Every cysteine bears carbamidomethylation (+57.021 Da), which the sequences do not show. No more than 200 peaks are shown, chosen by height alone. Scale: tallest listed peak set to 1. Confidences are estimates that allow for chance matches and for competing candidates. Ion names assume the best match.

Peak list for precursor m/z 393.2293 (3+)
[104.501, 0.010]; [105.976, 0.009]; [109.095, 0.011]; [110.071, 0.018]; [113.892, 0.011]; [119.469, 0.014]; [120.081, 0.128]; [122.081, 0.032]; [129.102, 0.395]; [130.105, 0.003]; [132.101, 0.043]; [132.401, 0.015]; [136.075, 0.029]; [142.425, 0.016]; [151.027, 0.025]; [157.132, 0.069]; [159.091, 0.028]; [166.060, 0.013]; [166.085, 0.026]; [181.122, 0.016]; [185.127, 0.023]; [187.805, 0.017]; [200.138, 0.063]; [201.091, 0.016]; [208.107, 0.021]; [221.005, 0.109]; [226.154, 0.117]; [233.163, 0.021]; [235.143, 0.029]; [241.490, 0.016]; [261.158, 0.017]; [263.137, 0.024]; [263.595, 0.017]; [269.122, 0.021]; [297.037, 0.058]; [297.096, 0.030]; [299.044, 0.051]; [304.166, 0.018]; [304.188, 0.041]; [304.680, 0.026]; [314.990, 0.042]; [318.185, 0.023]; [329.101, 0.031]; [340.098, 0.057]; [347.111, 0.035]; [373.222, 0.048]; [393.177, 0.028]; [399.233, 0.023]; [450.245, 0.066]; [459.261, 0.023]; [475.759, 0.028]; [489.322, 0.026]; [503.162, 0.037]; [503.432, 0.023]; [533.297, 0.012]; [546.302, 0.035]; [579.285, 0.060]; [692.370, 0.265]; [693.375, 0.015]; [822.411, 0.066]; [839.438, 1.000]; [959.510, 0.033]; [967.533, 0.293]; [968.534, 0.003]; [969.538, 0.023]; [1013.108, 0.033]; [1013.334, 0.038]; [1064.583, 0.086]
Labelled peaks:
166.085 → y1
450.245 → y3
579.285 → y4
692.370 → y5
839.438 → y6
967.533 → y7
1064.583 → y8
822.411 → y6-NH3
475.759 → y7-NH3²⁺
235.143 → b4-NH3²⁺
226.154 → internal PK
233.163 → internal FL-CO
261.158 → internal FL
373.222 → internal PKF
399.233 → internal LER
546.302 → internal FLER
120.081 → imm F
693.375 → y5 isotope
968.534 → y7 isotope
Interpretation: LPKFLERQF (confidence 0.99)
Mods: none
Molecular formula: C57H88N14O13
Calculated mass: 1176.6655 Da
Bond coverage: 7 of 8
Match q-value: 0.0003
Neutral mass: 1176.666 Da

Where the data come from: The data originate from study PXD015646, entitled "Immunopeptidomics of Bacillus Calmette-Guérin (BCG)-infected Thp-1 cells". The sample: organism: Homo sapiens infected with Mycobacterium bovis BCG; strain: THP-1; material: macrophage-like cells (PMA-differentiated); treatment: infection with BCG-GFP; extract: HLA class I-bound peptides (W6/32 immunoprecipitation); fraction: pooled odd HPLC fractions. Prep note: protease digestion skipped. Which instrument? Orbitrap Fusion Lumos.